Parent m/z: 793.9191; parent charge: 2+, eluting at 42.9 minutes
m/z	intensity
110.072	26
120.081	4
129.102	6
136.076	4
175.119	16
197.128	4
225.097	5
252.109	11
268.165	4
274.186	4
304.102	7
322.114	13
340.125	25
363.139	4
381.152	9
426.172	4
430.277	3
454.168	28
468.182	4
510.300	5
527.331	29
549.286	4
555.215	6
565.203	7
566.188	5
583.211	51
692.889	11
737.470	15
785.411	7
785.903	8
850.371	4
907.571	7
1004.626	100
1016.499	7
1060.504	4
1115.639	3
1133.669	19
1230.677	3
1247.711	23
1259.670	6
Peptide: DSHNEPLGPIPGVVR
Certainty: 0.99
PTMs: none | Molecular formula: C69H111N21O22 | Calculated mass: 1585.8213 Da | Precursor mass error: +1.5 ppm | Cleavages seen: 10 of 14 | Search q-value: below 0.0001 | Protein: Lipoprotein (FRAAL0083, Q0RUH4) | Location: 133-147 | Protein's organism: Frankia alni | Measured neutral mass: 1585.824 Da
Fragment assignments:
m/z 175.119: y1 +R
m/z 274.186: y2 +V
m/z 430.277: y4 +GV
m/z 527.331: y5 +P
m/z 737.470: y7 +PI
m/z 907.571: y9 +LG
m/z 1004.626: y10 +P
m/z 1133.669: y11 +E
m/z 1247.711: y12 +N
m/z 692.889: y13++ +H
m/z 340.125: b3 +DSH
m/z 454.168: b4 +N
m/z 583.211: b5 +E
m/z 850.371: b8 +PLG
m/z 1060.504: b10 +PI
m/z 510.300: y5-NH3
m/z 1230.677: y12-NH3
m/z 322.114: b3-H2O
m/z 565.203: b5-H2O
m/z 566.188: b5-NH3
m/z 426.172: a4
m/z 555.215: a5
m/z 785.411: p-NH3++
m/z 225.097: internal SH
m/z 252.109: internal HN
m/z 268.165: internal PLG
m/z 363.139: internal HNE-H2O
m/z 381.152: internal HNE
m/z 468.182: internal SHNE
m/z 110.072: imm H

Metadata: Species of origin: Frankia alni ACN14a. Sample details: strain: ACN14a. Digestion enzyme: trypsin. The mass spectrometer was Q Exactive.